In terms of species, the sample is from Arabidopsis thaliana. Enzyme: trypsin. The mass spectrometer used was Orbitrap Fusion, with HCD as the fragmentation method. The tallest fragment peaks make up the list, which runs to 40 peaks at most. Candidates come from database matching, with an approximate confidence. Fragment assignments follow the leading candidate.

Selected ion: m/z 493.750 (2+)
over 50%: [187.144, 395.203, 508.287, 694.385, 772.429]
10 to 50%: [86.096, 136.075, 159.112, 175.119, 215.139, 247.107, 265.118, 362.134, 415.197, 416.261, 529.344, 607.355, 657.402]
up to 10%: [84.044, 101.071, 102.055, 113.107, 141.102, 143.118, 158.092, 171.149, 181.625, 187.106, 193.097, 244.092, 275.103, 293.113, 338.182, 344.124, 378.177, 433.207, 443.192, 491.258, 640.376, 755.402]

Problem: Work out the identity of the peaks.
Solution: 508.287 -> y4; 694.385 -> y6; 395.203 -> y3; 265.118 -> a2; 136.075 -> imm(Y); 175.119 -> y1; 607.355 -> y5; 86.096 -> imm(L/I); 362.134 -> b3-H2O; 159.112 -> internal-SV-CO; 275.103 -> b2-H2O; 378.177 -> y3-NH3; 293.113 -> b2; 491.258 -> y4-NH3; 84.044 -> imm(E-H2O); 158.092 -> y1-NH3; 102.055 -> a1; 338.182 -> y2; 187.106 -> internal-SV

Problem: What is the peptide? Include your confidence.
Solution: EYSVIGYR (prob. 0.99)

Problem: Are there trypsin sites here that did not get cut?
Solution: Count: 0.

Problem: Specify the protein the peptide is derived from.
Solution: Translation factor GUF1 homolog, chloroplastic (At5g08650, Q9FNM5), residues 551 to 558.